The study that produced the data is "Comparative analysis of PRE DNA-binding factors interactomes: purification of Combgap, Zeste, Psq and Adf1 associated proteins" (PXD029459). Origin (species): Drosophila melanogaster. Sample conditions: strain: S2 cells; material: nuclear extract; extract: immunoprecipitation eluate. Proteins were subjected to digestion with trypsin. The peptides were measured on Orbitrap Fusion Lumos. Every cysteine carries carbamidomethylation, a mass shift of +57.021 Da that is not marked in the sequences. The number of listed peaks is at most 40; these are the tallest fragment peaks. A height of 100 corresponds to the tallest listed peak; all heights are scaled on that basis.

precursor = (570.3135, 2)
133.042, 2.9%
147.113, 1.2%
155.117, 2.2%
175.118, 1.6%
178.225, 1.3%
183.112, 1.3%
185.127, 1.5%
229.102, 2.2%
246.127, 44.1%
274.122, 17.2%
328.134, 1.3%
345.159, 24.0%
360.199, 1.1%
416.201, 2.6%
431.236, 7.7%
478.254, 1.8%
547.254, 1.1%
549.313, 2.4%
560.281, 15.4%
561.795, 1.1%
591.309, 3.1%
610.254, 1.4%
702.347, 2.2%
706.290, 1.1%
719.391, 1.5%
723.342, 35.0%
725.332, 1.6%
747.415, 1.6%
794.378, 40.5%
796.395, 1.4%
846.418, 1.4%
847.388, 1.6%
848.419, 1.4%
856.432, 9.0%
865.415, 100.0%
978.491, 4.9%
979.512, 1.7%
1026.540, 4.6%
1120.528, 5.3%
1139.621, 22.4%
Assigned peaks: 147.11 [y1], 591.31 [y5], 856.43 [y7], 478.25 [y8²⁺], 1026.54 [y9], 185.13 [b2], 549.31 [b5], 702.35 [y6-NH3], 561.80 [prec-NH3²⁺], 1139.62 [prec]
Leading candidate: IAVHQPEFAK (90%)
Modified residues: none | Chemical formula: C53H82N14O14 | Theoretical neutral mass: 1138.6135 Da | Error: -0.9 ppm | Share of listed intensity explained: 13% | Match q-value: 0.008 | Precursor neutral mass: 1138.612 Da | Order taken from the database: H4-Q5, P6-A9
Likely co-fragmented peptide: CLAAYEAANR (2+, m/z 569.77): 175.12 [y1], 274.12 [b2], 345.16 [b3], 360.20 [y3], 431.24 [y4], 560.28 [y5], 723.34 [y6], 794.38 [y7], 865.42 [y8]